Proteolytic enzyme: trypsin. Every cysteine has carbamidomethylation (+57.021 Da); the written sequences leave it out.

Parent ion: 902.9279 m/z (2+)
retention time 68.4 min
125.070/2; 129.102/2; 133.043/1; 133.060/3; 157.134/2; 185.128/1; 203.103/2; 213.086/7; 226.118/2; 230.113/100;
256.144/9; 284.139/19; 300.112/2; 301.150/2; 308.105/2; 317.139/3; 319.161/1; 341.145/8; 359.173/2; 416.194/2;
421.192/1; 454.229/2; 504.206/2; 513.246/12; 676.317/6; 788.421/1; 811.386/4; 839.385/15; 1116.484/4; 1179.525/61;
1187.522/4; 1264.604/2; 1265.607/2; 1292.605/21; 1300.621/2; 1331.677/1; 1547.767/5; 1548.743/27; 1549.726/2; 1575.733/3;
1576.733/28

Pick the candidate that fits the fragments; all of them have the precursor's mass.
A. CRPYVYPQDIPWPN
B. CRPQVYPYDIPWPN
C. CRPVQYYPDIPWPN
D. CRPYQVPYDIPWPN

Answer: A
Matching the b and y ions to the spectrum gives 10 for A, 8 for B, 8 for C and 8 for D.

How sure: very strong
Matched peaks: y1 at 133.060 | y2 at 230.113 | y3 at 416.194 | y4 at 513.246 | b2 at 317.139 | b5 at 676.317 | b6 at 839.385 | b9 at 1179.525 | b10 at 1292.605 | b12 at 1575.733 | y2-NH3 at 213.086 | b2-NH3 at 300.112 | a1 at 133.043 | a6 at 811.386 | a10 at 1264.604 | int. PQ at 226.118 | int. PW-CO at 256.144 | int. PW at 284.139 | int. PQD at 341.145 | int. PQDI at 454.229 | int. YPQD at 504.206 | a10 13C at 1265.607